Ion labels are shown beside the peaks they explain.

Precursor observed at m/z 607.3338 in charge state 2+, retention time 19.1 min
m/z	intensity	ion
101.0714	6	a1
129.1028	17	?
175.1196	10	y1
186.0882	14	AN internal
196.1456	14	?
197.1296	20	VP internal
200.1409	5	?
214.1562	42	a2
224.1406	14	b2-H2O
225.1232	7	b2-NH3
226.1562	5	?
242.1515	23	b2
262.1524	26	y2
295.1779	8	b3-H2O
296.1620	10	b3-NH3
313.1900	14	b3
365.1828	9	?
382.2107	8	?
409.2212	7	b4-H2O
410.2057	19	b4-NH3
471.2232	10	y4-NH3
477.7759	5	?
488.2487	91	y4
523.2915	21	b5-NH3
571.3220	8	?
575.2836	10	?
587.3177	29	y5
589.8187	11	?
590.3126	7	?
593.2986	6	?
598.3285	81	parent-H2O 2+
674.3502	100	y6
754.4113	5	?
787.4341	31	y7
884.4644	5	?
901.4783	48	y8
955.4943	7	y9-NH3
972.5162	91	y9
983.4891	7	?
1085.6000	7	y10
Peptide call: QLANLSVPESR
Assignment confidence: almost certain, 99%
Modified residues: none; Elemental formula: C51H88N16O18; Calculated mass: 1212.6463 Da; Mass error: +5.6 ppm; Bond coverage: 9 of 10; Source protein: Ribosome-recycling factor (frr, A0A8S0WHA8); Residues: 53-63; Taxon: Acididesulfobacillus acetoxydans; Measured neutral mass: 1212.653 Da

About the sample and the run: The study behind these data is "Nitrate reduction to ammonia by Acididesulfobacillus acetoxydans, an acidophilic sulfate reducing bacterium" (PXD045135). Organism: Acididesulfobacillus acetoxydans. Conditions of this sample: strain: DSM 29876; material: cells; medium: anoxic basal medium with glycerol and yeast extract; time: mid-exponential phase; treatment: sulfate as electron acceptor (20 mM sulfate). Digestion of the proteins employed trypsin. Fragmentation: HCD; instrument: Orbitrap Exploris 480.